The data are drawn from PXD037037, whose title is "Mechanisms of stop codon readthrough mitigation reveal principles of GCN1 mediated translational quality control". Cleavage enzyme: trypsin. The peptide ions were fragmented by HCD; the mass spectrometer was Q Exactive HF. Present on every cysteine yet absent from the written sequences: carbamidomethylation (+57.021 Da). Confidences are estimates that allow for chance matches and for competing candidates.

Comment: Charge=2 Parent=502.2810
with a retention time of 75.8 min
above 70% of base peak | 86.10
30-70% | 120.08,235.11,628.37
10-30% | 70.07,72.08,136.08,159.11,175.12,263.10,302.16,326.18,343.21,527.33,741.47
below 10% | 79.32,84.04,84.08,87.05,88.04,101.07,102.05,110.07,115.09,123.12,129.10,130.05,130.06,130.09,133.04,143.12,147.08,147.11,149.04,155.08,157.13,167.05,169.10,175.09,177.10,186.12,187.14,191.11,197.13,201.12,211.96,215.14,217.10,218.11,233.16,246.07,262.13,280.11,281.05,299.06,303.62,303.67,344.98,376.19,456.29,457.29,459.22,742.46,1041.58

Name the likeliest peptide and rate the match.
DFITALPAR, probability 99%

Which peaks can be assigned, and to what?
- Imm-L/I, 86.10
- a2, 235.11
- y6, 628.37
- Imm-F, 120.08
- b2, 263.10
- y5, 527.33
- Imm-P, 70.07
- y3, 343.21
- y1, 175.12
- y3-NH3, 326.18
- y4, 456.29
- int. IT, 215.14
- int. IT-CO, 187.14
- int. IT-H2O, 197.13
- b3, 376.19
- a1, 88.04
- b4-H2O, 459.22
- int. PA, 169.10

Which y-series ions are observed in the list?
y1, y3, y4, y5 and y6.